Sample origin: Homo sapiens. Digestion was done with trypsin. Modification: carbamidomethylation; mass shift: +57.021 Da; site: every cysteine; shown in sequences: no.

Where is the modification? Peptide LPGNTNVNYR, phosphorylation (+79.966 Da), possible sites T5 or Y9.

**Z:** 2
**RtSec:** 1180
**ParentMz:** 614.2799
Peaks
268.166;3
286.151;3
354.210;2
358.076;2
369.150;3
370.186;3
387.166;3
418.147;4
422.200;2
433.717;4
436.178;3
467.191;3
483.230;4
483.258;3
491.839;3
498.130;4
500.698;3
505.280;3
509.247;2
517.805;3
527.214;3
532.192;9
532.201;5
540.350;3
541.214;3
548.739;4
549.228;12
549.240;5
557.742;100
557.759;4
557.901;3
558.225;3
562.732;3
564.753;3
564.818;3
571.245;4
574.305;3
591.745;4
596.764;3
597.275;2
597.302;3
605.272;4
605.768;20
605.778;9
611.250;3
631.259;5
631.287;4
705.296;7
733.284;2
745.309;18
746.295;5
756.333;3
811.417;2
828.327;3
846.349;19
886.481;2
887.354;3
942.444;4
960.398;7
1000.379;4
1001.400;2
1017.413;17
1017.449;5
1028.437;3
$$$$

Localization to Y9 is in line with y3+ at 532.192, y4+ at 631.259 and y5+ at 745.309; localization to T5 is not. The modification lies on Y9, hence LPGNTNVNY(+79.97)R.

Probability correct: 99%
What each peak is: b3+ (268.166), internal GNTN (387.166), y2+ (418.147), b5+ (483.258), y8-NH3++ (500.698), y3+ (532.192), y9-H2O++ (548.739), y9-NH3++ (549.228), y9++ (557.742), b6+ (597.302), precursor-H2O++ (605.272), precursor-NH3++ (605.768), y4+ (631.259), y5+ (745.309), y6-H2O+ (828.327), y6+ (846.349), y7+ (960.398), y8-NH3+ (1000.379), y8+ (1017.413)